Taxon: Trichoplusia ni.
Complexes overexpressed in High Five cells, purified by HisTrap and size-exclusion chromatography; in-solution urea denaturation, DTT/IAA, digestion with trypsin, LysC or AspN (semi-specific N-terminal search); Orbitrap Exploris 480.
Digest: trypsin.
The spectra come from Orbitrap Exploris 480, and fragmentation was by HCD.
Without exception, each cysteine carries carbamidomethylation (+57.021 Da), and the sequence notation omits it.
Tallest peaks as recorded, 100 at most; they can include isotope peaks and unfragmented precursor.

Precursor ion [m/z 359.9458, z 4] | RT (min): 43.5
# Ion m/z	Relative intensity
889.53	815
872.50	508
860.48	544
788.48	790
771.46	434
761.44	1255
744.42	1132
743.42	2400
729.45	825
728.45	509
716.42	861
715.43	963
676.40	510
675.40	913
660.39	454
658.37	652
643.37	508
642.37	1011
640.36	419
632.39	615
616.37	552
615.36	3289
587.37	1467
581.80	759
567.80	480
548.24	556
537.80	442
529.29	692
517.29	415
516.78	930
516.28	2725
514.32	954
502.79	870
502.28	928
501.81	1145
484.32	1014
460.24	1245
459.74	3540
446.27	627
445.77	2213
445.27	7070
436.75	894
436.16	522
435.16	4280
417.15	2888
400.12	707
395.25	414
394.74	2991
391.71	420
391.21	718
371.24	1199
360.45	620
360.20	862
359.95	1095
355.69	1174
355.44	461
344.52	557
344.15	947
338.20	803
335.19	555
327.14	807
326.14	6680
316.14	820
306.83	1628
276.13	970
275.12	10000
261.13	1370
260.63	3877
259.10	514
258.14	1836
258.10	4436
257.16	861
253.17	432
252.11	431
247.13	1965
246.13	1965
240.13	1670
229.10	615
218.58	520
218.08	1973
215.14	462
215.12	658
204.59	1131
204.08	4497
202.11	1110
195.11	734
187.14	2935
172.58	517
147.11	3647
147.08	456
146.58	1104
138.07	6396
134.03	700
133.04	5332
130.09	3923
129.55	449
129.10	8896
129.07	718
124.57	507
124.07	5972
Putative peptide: HHCLTIRLMQK
Confidence in the match: very strong, 99%
Molecular formula: C61H105N21O15S2
Calculated mass: 1435.7540 Da
Explained intensity: 60%
From protein: Rho guanine nucleotide exchange factor 28 (LOC113495890, A0A7E5VQY6)
Protein positions: 510-520
Organism: Trichoplusia ni
Order taken from the database: none
Peak labels: y1-H2O = 129.10 | y1-NH3 = 130.09 | imm(C(cam)) = 133.04 | b2^2 = 138.07 | y1 = 147.11 | int LT-CO = 187.14 | int LT = 215.14 | b3^2 = 218.08 | b3^2 isotope = 218.58 | a2 = 247.13 | y2-H2O = 257.16 | y2-NH3 = 258.14 | b2 = 275.12 | b2 isotope = 276.13 | b7^3 = 306.83 | b5-H2O^2 = 316.14 | y5^2 = 338.20 | b8^3 = 344.52 | precursor-H2O^4 = 355.44 | precursor^4 = 359.95 | precursor^4 isotope = 360.20 | precursor^4 2nd isotope = 360.45 | int TIR = 371.24 | y6^2 = 394.74 | y6^2 isotope = 395.25 | b3-H2O = 417.15 | b3 = 435.16 | b3 isotope = 436.16 | y7-NH3^2 = 436.75 | y7^2 = 445.27 | y7^2 isotope = 445.77 | y7^2 2nd isotope = 446.27 | b7^2 = 459.74 | b7^2 isotope = 460.24 | int LTIR = 484.32 | y8^2 = 501.81 | int IRLM = 514.32 | b8^2 = 516.28 | b8^2 isotope = 516.78 | b8^2 2nd isotope = 517.29 | int RLMQ = 529.29 | b4 = 548.24 | b9^2 = 581.80 | y5-NH3 = 658.37 | y5 = 675.40 | y5 isotope = 676.40 | y6-NH3 = 771.46 | y6 = 788.48 | y7-NH3 = 872.50 | y7 = 889.53